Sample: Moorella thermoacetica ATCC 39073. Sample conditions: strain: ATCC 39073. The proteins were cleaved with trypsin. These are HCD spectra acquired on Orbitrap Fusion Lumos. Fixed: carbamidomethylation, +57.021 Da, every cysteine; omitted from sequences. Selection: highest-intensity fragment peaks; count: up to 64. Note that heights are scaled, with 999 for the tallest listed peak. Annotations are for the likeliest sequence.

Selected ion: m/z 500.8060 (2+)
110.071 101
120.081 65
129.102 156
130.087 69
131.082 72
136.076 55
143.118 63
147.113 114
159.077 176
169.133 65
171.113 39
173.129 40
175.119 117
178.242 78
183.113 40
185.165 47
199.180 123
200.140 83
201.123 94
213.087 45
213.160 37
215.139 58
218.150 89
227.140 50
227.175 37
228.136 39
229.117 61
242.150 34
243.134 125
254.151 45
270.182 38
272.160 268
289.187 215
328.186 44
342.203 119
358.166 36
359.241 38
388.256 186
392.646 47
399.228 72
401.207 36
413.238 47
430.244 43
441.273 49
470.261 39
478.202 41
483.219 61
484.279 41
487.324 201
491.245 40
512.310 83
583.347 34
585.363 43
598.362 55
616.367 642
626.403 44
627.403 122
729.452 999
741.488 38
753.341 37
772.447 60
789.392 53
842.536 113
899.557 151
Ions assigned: 129.102 = y(1)-H2O, 130.087 = y(1)-NH3, 131.082 = a(2), 143.118 = int GI-CO, 147.113 = y(1), 159.077 = b(2), 171.113 = int GI, 199.180 = int II-CO, 200.140 = y(2)-H2O, 201.123 = y(2)-NH3, 215.139 = int IE-CO, 218.150 = y(2), 227.175 = int II, 229.117 = int EV, 242.150 = int VAA, 243.134 = int IE, 254.151 = b(3)-H2O, 270.182 = int VVA, 272.160 = b(3), 289.187 = y(3), 328.186 = int EVV, 342.203 = int IEV, 388.256 = y(4), 413.238 = int GIIE, 441.273 = y(9)-H2O^2+, 487.324 = y(5), 598.362 = y(6)-H2O, 616.367 = y(6), 729.452 = y(7), 842.536 = y(8), 899.557 = y(9)
Putative peptide: TGIIEVVAAK (confident, 99%)
Calculated monoisotopic mass: 999.5964 Da
Mass error: +1.0 ppm
Share of listed intensity explained: 72%
Cleavages seen: 9 of 9
Observed mass: 999.597 Da
Peptide ends: one end was not made by the enzyme